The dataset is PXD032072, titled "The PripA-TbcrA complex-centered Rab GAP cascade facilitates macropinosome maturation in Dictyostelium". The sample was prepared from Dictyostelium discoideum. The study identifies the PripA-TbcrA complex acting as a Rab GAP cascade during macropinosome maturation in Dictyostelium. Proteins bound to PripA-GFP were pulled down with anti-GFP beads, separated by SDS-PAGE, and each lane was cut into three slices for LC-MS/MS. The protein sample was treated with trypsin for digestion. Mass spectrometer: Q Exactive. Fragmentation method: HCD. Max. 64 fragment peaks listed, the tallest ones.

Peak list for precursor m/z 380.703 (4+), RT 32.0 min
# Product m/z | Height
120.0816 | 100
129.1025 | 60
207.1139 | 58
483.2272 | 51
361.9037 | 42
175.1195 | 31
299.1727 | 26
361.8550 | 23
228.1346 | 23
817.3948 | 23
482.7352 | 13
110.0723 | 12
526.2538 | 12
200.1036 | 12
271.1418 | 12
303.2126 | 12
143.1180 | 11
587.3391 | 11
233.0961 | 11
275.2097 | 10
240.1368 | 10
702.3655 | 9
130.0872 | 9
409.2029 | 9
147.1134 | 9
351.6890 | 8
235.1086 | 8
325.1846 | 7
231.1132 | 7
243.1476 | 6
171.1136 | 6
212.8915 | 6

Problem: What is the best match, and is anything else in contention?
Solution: GAVAAVSFDDFHKR
ID confidence: very likely

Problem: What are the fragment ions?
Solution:
110.0723,imm. H
120.0816,imm. F
143.1180,int. AV-28
171.1136,int. AV
175.1195,y1
207.1139,int. SF-28
228.1346,b3
235.1086,int. SF
299.1727,b4
303.2126,y2
351.6890,y5^2
409.2029,y6^2
482.7352,y7^2
526.2538,y8^2
587.3391,y4
702.3655,y5
817.3948,y6

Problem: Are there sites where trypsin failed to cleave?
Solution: 1; cleavage was missed after K13.

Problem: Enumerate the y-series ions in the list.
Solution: y1, y2, y4, y5, y6, y7 and y8.

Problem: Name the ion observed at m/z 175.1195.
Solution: Peak at m/z 175.1195, assigned y1: the last residue (R), charge 1+.